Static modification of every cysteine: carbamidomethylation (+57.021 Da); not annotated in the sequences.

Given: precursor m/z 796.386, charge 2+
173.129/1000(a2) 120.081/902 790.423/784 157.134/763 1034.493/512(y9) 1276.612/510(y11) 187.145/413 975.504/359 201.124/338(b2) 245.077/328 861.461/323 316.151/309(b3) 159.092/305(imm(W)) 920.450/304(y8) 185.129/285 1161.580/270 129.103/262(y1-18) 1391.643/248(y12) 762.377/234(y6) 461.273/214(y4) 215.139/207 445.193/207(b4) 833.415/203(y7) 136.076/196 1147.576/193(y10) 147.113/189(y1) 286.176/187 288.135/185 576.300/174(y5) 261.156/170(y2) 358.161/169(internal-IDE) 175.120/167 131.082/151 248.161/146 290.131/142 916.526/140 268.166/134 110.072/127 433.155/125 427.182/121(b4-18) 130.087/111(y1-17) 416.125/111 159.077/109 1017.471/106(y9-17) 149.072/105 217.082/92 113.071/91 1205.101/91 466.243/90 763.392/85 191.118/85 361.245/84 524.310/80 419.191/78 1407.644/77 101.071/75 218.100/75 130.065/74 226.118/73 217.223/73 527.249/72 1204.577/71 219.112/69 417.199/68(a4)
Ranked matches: {"SIDELNSAWDSLNK": 0.99}
Protein's organism: Homo sapiens | Residues the ladder does not order: S1-I2, S11-L12
Likely co-fragmented peptide: WMDWNAPQVQYR, charge 2, m/z 797.37; its peaks: y1 (175.120), b3 (433.155), y3 (466.243), y6 (790.423), y7 (861.461), y8 (975.504), y9 (1161.580), y11 (1407.644)

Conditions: Species sampled: Homo sapiens. Experimental condition: material: brain tissue; clinical group: idiopathic Parkinson's disease. The peptides come from proteins digested with trypsin. Acquisition: HCD on Q Exactive HF.